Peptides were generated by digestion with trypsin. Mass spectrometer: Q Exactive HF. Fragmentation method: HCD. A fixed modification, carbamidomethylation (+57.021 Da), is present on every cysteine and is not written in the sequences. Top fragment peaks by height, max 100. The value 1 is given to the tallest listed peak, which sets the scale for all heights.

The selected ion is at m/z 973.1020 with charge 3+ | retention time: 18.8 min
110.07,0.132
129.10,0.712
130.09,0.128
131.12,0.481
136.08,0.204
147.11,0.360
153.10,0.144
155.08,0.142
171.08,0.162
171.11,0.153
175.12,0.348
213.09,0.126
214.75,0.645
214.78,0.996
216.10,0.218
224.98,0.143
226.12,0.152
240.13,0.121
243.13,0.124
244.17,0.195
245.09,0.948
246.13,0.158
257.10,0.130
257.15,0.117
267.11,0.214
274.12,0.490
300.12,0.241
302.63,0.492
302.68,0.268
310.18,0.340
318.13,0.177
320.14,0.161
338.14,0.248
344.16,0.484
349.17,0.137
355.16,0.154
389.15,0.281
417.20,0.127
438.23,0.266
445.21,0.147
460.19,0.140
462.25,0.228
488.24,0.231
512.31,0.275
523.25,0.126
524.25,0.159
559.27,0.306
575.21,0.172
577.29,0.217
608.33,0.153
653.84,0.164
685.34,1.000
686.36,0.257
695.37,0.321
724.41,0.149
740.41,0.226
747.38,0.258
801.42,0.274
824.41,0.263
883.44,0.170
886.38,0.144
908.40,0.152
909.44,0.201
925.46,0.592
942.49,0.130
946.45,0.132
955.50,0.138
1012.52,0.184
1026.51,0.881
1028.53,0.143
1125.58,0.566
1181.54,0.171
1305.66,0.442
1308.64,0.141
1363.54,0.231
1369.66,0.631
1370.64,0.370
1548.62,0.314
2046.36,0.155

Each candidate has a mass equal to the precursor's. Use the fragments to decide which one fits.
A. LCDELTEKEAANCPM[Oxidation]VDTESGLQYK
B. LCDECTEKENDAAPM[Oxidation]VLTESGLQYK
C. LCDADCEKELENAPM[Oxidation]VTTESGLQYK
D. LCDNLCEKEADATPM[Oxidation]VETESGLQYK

Answer: C
Matched b and y ions: 9 for A, 9 for B, 17 for C and 10 for D.

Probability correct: 99%
Fragment assignments: 129.10 -> y1-H2O, 130.09 -> y1-NH3, 136.08 -> Y immonium, 147.11 -> y1, 246.13 -> a2, 274.12 -> b2, 300.12 -> TES-H2O internal, 310.18 -> y2, 318.13 -> TES internal, 344.16 -> PM[Oxidation]V internal, 389.15 -> b3, 438.23 -> y3, 460.19 -> b4, 575.21 -> b5, 608.33 -> y5, 685.34 -> y12²⁺, 695.37 -> y6, 824.41 -> y7, 925.46 -> y8, 1026.51 -> y9, 1125.58 -> y10, 1363.54 -> b11, 1369.66 -> y12, 1548.62 -> b13